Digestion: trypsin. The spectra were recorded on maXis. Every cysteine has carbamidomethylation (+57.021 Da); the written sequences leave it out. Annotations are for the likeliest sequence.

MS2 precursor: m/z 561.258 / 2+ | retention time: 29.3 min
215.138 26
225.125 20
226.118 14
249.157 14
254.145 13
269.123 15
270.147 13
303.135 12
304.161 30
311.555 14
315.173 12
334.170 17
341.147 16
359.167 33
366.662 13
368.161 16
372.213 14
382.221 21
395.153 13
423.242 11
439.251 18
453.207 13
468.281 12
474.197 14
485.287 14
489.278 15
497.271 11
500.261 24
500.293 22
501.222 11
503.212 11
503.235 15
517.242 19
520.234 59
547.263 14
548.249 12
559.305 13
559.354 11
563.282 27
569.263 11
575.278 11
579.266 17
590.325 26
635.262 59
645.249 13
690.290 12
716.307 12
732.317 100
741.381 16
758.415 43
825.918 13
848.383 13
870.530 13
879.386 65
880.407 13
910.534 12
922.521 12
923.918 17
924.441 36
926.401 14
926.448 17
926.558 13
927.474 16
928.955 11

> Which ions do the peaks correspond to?
y2: 304.16
y4: 520.23
y5: 635.26
y6: 732.32
y6(2+): 366.66
y7: 879.39
y4-NH3: 503.21
b2-H2O: 225.13
a2: 215.14

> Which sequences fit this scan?
EIFPDSEER
Chance of being right: 0.99

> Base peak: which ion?
The ion at m/z 732.317 is y6, corresponding to the last 6 residues (PDSEER), charge 1+.

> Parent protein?
Vacuolar protein sorting-associated protein 51 homolog (VPS51, Q0WQ75), residues 309 to 317; number of other genes with the same peptide: 3.

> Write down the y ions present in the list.
y2, y4, y5, y6 and y7.

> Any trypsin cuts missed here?
No site was missed.